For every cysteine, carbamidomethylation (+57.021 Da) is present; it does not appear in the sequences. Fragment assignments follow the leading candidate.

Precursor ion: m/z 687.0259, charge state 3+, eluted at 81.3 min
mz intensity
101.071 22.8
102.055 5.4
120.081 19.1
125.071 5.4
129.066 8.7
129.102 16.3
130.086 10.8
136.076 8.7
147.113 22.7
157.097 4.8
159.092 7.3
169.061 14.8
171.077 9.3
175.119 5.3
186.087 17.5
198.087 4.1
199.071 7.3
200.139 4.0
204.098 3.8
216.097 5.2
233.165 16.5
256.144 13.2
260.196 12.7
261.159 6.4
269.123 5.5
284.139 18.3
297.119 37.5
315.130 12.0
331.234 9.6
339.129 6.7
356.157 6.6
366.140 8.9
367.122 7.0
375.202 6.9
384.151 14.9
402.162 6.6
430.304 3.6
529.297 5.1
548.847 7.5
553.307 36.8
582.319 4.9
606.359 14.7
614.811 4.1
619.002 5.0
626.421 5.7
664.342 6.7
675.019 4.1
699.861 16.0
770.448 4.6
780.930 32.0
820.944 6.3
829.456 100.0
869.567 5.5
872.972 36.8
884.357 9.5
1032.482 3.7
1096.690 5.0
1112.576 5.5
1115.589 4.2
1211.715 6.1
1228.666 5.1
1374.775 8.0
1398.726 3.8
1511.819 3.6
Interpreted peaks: 147.113 is y1+ +K, 260.196 is y2+ +L, 331.234 is y3+ +A, 430.304 is y4+ +V, 626.421 is y6+ +PV, 1096.690 is y10+, 548.847 is y10++, 1211.715 is y11+ +D, 606.359 is y11++, 1374.775 is y12+ +Y, 780.930 is y13++ +W, 829.456 is y14++ +P, 872.972 is y15++ +S, 582.319 is y15+++, 315.130 is b3+ +EGQ, 402.162 is b4+ +S, 129.102 is y1-H2O+, 130.086 is y1-NH3+, 820.944 is y14-NH3++, 169.061 is b2-H2O+, 297.119 is b3-H2O+, 384.151 is b4-H2O+, 102.055 is a1+, 186.087 is GQ internal, 198.087 is QS-H2O internal, 216.097 is QS internal, 256.144 is PW-CO internal, 284.139 is PW internal, 101.071 is Q immonium, 136.076 is Y immonium, 159.092 is W immonium
Best match: EGQSPWYDNLSRPVVALK
Est. probability: 99%
Modified residues: none
Calculated mass: 2058.0534 Da
Error: +1.2 ppm
Backbone bonds with an ion: 11 of 17
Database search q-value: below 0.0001

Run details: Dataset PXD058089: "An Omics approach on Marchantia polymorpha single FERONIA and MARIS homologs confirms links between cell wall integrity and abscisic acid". This sample is of Marchantia polymorpha origin. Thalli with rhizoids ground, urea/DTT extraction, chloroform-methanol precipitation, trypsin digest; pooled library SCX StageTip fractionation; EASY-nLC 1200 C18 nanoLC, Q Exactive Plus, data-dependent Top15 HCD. The digesting enzyme was trypsin. Data were collected with HCD fragmentation on Q Exactive Plus.